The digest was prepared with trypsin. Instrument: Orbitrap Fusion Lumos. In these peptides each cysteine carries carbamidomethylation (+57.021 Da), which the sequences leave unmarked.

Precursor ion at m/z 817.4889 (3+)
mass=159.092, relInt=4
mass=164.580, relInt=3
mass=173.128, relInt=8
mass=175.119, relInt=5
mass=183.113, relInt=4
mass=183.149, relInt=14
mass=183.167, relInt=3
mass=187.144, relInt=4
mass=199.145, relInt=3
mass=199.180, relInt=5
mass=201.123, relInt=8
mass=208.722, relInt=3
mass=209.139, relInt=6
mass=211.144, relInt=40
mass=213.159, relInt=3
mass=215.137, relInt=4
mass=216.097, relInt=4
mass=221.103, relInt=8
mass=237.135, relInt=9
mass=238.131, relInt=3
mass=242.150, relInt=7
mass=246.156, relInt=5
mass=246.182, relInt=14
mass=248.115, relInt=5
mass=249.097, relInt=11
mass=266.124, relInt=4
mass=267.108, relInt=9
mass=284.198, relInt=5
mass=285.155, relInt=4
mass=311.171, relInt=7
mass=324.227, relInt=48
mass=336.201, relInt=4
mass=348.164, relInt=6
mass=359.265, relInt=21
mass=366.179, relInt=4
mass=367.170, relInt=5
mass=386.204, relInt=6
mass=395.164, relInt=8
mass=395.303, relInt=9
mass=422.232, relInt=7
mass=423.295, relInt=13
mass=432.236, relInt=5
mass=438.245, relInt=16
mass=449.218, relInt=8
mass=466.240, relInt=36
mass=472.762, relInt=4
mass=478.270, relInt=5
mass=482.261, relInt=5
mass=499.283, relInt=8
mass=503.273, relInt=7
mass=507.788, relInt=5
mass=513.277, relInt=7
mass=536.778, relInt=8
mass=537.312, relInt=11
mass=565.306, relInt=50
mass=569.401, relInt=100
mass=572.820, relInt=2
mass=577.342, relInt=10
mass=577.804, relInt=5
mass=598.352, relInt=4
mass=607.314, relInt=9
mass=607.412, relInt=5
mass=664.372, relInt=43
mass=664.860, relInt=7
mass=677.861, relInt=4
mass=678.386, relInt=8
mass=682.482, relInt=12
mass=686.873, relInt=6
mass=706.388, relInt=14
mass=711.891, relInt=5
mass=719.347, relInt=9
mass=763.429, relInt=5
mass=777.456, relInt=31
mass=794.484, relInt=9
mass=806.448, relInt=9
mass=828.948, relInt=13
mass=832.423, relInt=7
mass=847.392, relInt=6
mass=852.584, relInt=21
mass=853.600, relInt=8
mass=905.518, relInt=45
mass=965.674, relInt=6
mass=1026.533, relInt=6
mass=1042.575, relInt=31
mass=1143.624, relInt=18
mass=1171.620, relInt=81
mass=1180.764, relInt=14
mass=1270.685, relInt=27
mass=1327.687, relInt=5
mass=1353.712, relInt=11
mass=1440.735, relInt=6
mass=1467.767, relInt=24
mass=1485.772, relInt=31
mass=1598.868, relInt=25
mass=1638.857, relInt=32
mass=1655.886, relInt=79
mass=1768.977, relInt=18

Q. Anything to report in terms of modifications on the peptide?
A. None to report.

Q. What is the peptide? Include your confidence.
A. VTQHVVIQHEVTNLGIIPLLVK - 99%

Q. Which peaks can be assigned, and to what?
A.
y2+: 246.18
y3+: 359.27
y5+: 569.40
y6+: 682.48
y8+: 852.58
y9+: 965.67
y11+: 1180.76
b2+: 201.12
b4+: 466.24
b5+: 565.31
b6+: 664.37
b7+: 777.46
b8+: 905.52
b9+: 1042.58
b10+: 1171.62
b11+: 1270.69
b13+: 1485.77
b14+: 1598.87
b15+: 1655.89
b16+: 1768.98
b2-H2O+: 183.11
b3-H2O+: 311.17
b4-NH3+: 449.22
b9-NH3++: 513.28
b10-NH3++: 577.80
b12-H2O+: 1353.71
b12-NH3++: 677.86
b13-H2O+: 1467.77
b15-NH3+: 1638.86
a2+: 173.13
a4+: 438.25
a5+: 537.31
a10+: 1143.62
int IP-CO: 183.15
int VV: 199.15
int HV-CO: 209.14
int IP: 211.14
int VI: 213.16
int TN: 216.10
int HV: 237.14
int QH-CO: 238.13
int IQ: 242.15
int HE-H2O: 249.10
int QH: 266.12
int HE: 267.11
int LGI: 284.20
int NLG: 285.16
int IIP: 324.23
int HVV: 336.20
int HEV-H2O: 348.16
int HEV: 366.18
int TQH: 367.17
int TNLG: 386.20
int QHE: 395.16
int PLLV: 423.30

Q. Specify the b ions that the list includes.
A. b2, b4, b5, b6, b7, b8, b9, b10, b11, b13, b14, b15 and b16.

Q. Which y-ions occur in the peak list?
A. y2, y3, y5, y6, y8, y9 and y11.